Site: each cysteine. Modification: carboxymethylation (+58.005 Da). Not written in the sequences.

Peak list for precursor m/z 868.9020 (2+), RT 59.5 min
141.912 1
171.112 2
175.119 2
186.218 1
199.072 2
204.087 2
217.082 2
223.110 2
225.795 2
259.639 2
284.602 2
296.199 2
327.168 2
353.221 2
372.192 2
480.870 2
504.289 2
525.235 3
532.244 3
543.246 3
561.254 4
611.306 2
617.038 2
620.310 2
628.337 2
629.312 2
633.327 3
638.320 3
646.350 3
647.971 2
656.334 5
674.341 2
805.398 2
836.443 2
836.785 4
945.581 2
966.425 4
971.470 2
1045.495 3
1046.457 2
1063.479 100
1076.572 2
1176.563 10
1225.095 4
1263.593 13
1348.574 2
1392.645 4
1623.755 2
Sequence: LGSSESLPCTAEELSR, probability 99%
Elemental formula: C70H117N19O30S
Share of listed intensity explained: 74%
Bonds covered: 10 of 15
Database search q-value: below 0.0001
Protein: Serine/threonine-protein kinase D2 (Prkd2, Q8BZ03)
Protein positions: 209-224
Measured neutral mass: 1735.789 Da
Residues the ladder does not order: L1-G2, T10-A11, E13-S15
Annotation: {"171.112": "b2", "175.119": "y1", "199.072": "int(SE-H2O)", "217.082": "int(SE)", "327.168": "b4-H2O", "504.289": "y4", "532.244": "y9(2+)", "543.246": "b6-H2O", "561.254": "b6", "633.327": "y5", "656.334": "b7-H2O", "674.341": "b7", "805.398": "y7", "966.425": "y8", "1046.457": "y9-NH3", "1063.479": "y9", "1176.563": "y10", "1263.593": "y11", "1392.645": "y12"}

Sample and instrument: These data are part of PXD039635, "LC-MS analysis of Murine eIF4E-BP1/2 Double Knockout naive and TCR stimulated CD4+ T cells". Sample source (organism): Mus musculus. Recorded for this sample: material: CD4+ T cells. Protease used: trypsin. The experiment used Orbitrap Fusion as its mass spectrometer.